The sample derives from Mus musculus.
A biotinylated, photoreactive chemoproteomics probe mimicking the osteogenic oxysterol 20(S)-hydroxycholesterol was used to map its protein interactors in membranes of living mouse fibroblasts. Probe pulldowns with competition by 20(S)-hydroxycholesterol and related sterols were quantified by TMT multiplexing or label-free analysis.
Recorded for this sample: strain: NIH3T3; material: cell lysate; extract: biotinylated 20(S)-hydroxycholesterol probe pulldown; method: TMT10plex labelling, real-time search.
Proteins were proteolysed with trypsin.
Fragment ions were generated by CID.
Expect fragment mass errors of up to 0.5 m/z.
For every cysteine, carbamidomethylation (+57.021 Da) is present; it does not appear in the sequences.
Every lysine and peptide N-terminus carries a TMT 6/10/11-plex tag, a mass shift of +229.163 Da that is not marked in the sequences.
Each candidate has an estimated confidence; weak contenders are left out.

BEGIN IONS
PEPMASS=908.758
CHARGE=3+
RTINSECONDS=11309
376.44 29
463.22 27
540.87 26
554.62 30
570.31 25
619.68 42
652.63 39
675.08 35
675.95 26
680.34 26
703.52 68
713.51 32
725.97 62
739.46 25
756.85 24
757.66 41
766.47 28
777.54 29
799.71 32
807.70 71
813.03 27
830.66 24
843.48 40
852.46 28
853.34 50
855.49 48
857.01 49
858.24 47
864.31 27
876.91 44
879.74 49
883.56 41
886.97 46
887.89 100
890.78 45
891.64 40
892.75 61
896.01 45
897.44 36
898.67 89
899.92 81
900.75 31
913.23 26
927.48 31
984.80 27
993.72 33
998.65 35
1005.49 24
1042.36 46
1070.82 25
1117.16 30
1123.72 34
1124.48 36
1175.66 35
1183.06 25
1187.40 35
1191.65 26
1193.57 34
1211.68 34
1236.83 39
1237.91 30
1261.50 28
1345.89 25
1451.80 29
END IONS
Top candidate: FAFTTEDYDMFEVCFESK
Reliability: 0.90
Elemental formula: C119[13C]8H180N22[15N]2O38S2
Monoisotopic mass: 2723.2541 Da
Share of listed intensity explained: 15%
Bond coverage: 8 of 17
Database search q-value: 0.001
Residues whose order the peaks leave open: F1-D9, F15-E16
Annotation: 376.44 [y_1], 463.22 [y_2], 703.52 [y_9++], 725.97 [b_10++], 739.46 [y_4], 799.71 [b_11++], 864.31 [b_12++], 913.23 [b_13++], 993.72 [b_14++], 998.65 [y_6]